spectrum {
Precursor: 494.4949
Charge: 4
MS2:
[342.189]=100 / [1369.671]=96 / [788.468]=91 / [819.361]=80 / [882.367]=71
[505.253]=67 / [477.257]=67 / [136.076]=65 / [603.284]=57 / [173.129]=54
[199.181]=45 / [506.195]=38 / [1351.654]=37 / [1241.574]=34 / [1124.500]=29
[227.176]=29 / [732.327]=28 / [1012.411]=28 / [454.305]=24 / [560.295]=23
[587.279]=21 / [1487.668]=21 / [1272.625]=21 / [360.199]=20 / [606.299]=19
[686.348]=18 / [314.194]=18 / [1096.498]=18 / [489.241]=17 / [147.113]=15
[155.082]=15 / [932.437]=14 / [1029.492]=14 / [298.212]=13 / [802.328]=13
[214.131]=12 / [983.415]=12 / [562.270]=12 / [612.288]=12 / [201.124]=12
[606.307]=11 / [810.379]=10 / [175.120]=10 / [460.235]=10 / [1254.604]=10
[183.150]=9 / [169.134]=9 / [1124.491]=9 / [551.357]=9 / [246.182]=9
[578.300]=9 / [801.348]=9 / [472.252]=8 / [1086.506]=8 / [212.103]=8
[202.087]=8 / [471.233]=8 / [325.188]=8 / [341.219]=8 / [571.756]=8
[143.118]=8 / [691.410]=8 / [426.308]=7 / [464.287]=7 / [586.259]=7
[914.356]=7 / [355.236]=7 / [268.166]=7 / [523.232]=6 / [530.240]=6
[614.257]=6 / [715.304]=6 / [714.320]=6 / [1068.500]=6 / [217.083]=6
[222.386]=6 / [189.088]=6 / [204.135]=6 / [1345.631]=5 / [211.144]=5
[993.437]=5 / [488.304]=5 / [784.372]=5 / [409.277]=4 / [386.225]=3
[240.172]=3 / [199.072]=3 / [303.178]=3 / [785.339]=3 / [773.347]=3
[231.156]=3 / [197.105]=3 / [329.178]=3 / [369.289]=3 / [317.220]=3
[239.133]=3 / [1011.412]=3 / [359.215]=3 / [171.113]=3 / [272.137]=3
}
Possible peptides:
- RGQYTPVGAYLAGDEIVK and a calcium ion in place of two protons (+37.947 Da), position not fixed by the fragments: 90%
From protein: Pyruvate carboxylase (SMACR_05967, A0A8S8ZUM7)
Residues: 74-91
Species: Sordaria macrospora
Peak annotations: 136.076 is Y immonium, 147.113 is y1, 197.105 is b2-17, 214.131 is b2, 246.182 is y2, 314.194 is a3, 325.188 is int. PVGA, 342.189 is b3, 477.257 is a4, 488.304 is y4, 505.253 is b4, 587.279 is y11^2, 606.299 is b5, 1254.604 is y12-18, 1272.625 is y12, 1351.654 is y13-18, 1369.671 is y13, 1487.668 is b14

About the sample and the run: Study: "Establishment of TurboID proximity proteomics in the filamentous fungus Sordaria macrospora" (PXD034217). The biological source of the sample is Sordaria macrospora. Sample details: material: mycelium; medium: Sordaria Westergaard's medium with 50 nM biotin and 40 mg/L arginine; time: 4 days growth; treatment: biotin boost 10 µM, 30 min; extract: biotin affinity purification (Strep-Tactin). Protease: trypsin. Data were collected on Q Exactive HF. The peak lists were processed by MaxQuant, which moves fragments of known charge to their 1+ m/z.